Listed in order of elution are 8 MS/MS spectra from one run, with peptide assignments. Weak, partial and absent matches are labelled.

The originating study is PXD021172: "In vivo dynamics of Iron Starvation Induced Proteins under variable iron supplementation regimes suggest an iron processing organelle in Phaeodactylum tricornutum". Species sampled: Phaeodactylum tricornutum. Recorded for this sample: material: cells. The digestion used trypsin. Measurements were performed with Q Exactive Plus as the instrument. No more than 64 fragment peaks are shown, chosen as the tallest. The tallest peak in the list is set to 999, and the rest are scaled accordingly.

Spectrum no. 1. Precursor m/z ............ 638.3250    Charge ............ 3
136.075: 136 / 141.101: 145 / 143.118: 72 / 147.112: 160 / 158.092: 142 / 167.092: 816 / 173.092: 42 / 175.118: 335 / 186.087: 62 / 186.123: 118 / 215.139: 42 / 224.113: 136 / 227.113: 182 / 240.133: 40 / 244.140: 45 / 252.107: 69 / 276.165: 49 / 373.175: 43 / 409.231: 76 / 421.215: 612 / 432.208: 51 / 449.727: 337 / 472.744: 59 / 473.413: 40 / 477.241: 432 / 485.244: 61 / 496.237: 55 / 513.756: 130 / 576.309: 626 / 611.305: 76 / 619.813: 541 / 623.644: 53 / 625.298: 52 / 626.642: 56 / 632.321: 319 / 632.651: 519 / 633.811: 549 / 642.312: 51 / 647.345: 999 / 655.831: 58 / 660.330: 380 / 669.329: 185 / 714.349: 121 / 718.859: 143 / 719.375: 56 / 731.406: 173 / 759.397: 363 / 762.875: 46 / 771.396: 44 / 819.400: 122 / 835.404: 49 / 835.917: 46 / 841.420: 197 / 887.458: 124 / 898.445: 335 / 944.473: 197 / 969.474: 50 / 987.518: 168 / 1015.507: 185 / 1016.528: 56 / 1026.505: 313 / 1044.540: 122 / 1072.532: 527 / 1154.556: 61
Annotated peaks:
y1-NH3: 158.092
y1: 175.118
int(QG): 186.087
int(GH[+57.0215]-CO): 224.113
b2-NH3: 227.113
b2: 244.140
int(GH[+57.0215]): 252.107
y2: 276.165
y7 2+: 421.215
y8 2+: 449.727
b9 2+: 472.744
y4: 477.241
y9 2+: 485.244
y10 2+: 513.756
y5: 576.309
b12-NH3 2+: 625.298
p-H2O 3+: 632.321
p-NH3 3+: 632.651
b12 2+: 633.811
b6-H2O: 642.312
y6: 647.345
b6: 660.330
b13 2+: 669.329
y14 2+: 714.349
b14 2+: 718.859
a7: 731.406
b7: 759.397
b16 2+: 819.400
y16 2+: 835.404
y7: 841.420
b8: 887.458
y8: 898.445
b9: 944.473
y9: 969.474
a10: 987.518
b10: 1015.507
y10: 1026.505
a11: 1044.540
b11: 1072.532
y11: 1154.556
First choice: SRLESSVQGAGH[+57.0215]AVSNTR (confidence 0.90)
Calculated monoisotopic mass: 1911.9511 Da; Bond coverage: 13 of 17

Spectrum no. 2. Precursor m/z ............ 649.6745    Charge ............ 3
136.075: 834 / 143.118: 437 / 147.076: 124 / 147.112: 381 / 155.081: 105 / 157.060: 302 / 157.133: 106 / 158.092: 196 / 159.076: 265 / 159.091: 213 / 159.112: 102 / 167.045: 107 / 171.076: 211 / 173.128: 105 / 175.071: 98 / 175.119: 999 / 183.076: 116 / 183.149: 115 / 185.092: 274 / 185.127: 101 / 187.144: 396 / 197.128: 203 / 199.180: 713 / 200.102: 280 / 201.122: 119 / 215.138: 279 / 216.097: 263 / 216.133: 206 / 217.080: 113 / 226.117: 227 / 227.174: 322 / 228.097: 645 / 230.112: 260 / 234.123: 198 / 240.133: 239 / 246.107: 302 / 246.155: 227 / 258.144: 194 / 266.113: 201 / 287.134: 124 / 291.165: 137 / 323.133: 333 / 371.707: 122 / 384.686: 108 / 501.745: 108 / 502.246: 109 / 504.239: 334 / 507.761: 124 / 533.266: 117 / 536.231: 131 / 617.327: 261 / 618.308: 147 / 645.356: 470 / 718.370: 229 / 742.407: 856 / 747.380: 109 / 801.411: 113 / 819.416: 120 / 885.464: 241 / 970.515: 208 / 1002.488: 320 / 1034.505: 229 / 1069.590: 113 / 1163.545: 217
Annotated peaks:
a2: 147.076
y1: 147.112
b2-H2O: 157.060
b2: 175.071
y2-H2O: 216.133
b3-H2O: 228.097
int(SAV-H2O): 240.133
b3: 246.107
int(SAV): 258.144
y3: 291.165
y8 2+: 371.707
y7: 645.356
y8: 742.407
b17-H2O 2+: 819.416
y10: 970.515
y11: 1069.590
First choice: SSAVSETSKVDLPPSAVGSK with an M+1 precursor (confidence 0.90)
Calculated monoisotopic mass: 1945.0004 Da; Bond coverage: 8 of 19

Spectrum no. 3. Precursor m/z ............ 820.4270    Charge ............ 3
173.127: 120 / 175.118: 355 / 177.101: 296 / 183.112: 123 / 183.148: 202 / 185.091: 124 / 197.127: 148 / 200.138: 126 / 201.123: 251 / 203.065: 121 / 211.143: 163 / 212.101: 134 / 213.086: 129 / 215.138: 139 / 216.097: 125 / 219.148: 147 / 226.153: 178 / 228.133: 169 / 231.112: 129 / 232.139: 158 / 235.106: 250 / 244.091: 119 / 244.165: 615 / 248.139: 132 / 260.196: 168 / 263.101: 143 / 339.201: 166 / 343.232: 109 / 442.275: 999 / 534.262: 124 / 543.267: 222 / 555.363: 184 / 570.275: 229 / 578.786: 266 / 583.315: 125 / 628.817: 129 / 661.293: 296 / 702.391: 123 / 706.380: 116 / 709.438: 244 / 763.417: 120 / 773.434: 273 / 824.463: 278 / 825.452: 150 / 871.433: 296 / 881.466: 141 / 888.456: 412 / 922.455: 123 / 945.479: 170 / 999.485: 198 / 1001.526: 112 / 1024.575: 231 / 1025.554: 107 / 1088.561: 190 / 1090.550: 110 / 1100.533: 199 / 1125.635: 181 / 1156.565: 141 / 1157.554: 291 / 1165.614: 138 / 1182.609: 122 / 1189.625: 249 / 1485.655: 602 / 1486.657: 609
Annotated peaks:
y1: 175.118
y2: 232.139
int(PLQ): 339.201
y4: 442.275
y5: 555.363
b10-H2O 2+: 570.275
b5: 661.293
y6: 702.391
y7: 773.434
y8-CH4SO: 824.463
b7: 871.433
y8: 888.456
b8: 999.485
y9: 1001.526
y10-CH4SO: 1024.575
y10: 1088.561
b9: 1100.533
b10: 1157.554
y11: 1189.625
First choice: [+57.0215]-KSVC[+57.0215]EPLQTGITSIDAM[+15.9949]IPIGR (confidence 0.50); else KSVC[+57.0215]E[+57.0215]PLQTGITSIDAM[+15.9949]IPIGR (confidence 0.15); else K[+57.0215]SVC[+57.0215]EPLQTGITSIDAM[+15.9949]IPIGR (confidence 0.05)
The peaks do not settle the modification site.

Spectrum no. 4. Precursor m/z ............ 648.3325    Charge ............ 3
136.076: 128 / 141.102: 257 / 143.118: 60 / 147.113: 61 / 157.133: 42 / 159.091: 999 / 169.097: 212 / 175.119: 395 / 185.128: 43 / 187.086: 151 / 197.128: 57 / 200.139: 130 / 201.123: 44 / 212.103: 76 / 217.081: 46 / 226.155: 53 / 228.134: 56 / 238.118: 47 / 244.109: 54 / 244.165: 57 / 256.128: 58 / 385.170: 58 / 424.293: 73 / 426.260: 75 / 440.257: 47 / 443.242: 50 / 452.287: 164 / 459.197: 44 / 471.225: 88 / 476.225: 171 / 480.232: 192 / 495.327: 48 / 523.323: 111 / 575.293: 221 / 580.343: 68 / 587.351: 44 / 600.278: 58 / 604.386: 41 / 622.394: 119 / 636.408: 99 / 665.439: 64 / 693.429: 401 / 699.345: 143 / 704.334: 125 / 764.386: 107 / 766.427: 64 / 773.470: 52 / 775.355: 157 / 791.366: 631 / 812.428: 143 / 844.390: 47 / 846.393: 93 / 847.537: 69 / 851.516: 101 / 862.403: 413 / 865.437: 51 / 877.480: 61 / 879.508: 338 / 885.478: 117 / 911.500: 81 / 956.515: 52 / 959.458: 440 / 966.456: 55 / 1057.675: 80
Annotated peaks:
Y immonium: 136.076
y1: 147.113
W immonium: 159.091
y2-H2O: 200.139
y2-NH3: 201.123
b5: 600.278
b6: 699.345
y9: 775.355
b7: 812.428
y10: 846.393
b8: 911.500
First choice: HLADYVLVWAGGGGDDVAK (confidence 0.70)

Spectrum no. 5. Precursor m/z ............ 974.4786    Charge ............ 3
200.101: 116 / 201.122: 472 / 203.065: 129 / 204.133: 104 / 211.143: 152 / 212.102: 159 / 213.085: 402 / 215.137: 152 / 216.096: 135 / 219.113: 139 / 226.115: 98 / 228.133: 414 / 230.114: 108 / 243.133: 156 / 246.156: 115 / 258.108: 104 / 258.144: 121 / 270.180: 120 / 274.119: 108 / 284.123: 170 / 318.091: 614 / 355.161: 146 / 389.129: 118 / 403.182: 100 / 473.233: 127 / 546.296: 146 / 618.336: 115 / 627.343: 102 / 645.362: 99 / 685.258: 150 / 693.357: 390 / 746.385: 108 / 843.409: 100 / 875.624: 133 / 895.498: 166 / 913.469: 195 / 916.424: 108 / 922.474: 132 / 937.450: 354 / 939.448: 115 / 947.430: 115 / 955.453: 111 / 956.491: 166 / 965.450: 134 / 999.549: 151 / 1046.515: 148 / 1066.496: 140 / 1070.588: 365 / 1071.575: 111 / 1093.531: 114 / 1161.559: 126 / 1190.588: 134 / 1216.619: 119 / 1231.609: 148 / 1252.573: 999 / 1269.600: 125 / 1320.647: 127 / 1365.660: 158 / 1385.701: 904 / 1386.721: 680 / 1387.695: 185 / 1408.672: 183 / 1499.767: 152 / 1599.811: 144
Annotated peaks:
b2: 203.065
b3: 318.091
y5: 546.296
y13 2+: 693.357
y13: 1385.701
y28-NH3 2+: 1408.672
First choice: SDDIASAAQAASAYVNPGPFEQAIGEGKR with an M+1 precursor (confidence 0.60)

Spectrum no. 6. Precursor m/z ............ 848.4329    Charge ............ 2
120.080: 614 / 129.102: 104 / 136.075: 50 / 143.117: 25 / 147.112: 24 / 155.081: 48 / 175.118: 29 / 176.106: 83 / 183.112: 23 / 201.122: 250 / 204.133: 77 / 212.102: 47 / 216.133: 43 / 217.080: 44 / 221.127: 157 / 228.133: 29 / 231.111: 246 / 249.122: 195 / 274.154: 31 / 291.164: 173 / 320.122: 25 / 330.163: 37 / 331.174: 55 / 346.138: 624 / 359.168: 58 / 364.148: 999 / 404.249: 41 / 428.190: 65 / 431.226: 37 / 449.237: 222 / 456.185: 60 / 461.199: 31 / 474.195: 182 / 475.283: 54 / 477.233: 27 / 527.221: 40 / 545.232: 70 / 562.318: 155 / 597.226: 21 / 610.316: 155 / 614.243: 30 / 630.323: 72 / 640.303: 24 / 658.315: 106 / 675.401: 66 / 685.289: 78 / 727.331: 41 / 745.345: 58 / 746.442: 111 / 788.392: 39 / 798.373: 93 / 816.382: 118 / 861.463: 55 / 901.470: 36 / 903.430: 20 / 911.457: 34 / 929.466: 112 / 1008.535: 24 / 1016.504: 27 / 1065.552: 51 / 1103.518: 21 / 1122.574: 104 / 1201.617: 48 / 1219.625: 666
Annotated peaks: no ion series assigned
First choice: no confident match

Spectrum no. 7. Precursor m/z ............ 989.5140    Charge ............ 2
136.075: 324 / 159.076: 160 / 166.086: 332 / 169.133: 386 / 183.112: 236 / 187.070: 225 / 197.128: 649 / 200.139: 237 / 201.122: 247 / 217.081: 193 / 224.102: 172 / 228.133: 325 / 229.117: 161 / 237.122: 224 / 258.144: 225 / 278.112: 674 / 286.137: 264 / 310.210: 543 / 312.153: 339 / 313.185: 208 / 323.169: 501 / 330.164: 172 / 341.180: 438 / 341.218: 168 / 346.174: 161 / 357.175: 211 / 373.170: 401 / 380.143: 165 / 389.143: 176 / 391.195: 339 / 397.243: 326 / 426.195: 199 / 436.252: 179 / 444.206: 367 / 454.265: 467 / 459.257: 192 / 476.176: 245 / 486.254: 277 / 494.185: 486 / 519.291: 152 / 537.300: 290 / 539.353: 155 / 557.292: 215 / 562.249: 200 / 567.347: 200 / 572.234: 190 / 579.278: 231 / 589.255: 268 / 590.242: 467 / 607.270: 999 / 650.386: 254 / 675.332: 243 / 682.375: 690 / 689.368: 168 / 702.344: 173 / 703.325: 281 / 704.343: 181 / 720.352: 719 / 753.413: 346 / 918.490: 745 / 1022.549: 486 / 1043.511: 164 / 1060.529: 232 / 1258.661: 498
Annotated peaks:
Y immonium: 136.075
y1: 166.086
b2-H2O: 183.112
b2: 201.122
y2: 237.122
int(LSG): 258.144
int(GLD): 286.137
int(PVL): 310.210
b3-H2O: 312.153
b3: 330.164
int(PGSV): 341.180
int(GLDA): 357.175
int(SGLD): 373.170
int(SEY): 380.143
int(YNI): 391.195
int(PVLS): 397.243
int(PVLSG): 454.265
int(SEYN): 494.185
int(PGSVPV): 537.300
int(PVLSGL): 567.347
a5: 579.278
b5-H2O: 589.255
b5-NH3: 590.242
b5: 607.270
b6-H2O: 702.344
b6-NH3: 703.325
b6: 720.352
y9: 918.490
b10: 1060.529
y13: 1258.661
First choice: ISEYNIPGSVPVLSGLDAF (confidence 0.90)
Calculated monoisotopic mass: 1977.0095 Da; Bond coverage: 7 of 18; Peptide ends: one end was not made by the enzyme

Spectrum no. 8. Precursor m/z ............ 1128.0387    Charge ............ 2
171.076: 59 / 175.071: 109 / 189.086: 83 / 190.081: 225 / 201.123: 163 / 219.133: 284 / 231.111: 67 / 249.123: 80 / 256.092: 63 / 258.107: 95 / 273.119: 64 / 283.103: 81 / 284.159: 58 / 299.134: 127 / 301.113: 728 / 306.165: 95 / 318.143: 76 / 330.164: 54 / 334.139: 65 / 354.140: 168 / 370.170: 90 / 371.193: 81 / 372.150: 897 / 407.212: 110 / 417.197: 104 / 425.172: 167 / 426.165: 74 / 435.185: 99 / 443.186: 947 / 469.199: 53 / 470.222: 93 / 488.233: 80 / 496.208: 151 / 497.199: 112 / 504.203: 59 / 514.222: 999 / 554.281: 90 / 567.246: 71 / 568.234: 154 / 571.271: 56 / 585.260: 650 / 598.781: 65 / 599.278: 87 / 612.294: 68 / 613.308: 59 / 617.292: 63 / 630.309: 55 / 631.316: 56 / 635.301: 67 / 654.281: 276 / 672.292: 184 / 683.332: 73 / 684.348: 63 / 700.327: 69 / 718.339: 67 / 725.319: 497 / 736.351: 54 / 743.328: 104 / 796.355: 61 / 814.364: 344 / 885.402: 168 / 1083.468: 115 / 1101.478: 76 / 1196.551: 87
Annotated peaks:
int(ST-H2O): 171.076
int(SS): 175.071
int(ST): 189.086
y2-H2O: 201.123
y2: 219.133
int(FT-H2O): 231.111
int(FT): 249.123
int(AAD): 258.107
a2: 273.119
b2-H2O: 283.103
b2: 301.113
y3: 306.165
int(DTI): 330.164
int(DAF): 334.139
b3-H2O: 354.140
b3: 372.150
y4: 407.212
int(DTIS): 417.197
b4-H2O: 425.172
int(DAFT): 435.185
b4: 443.186
b5-H2O: 496.208
b5-NH3: 497.199
b5: 514.222
y5: 554.281
b6-H2O: 567.246
b6-NH3: 568.234
b6: 585.260
b7-H2O: 654.281
b7: 672.292
b8-H2O: 725.319
b8: 743.328
b9-H2O: 796.355
b9: 814.364
b10: 885.402
b12-H2O: 1083.468
b12: 1101.478
b13-H2O: 1196.551
First choice: [+57.0215]-DQAAAASAAADTISTLDAFTSSL (confidence 0.70); else D[+57.0215]QAAAASAAADTISTLDAFTSSL (confidence 0.05)
The peaks do not settle the modification site.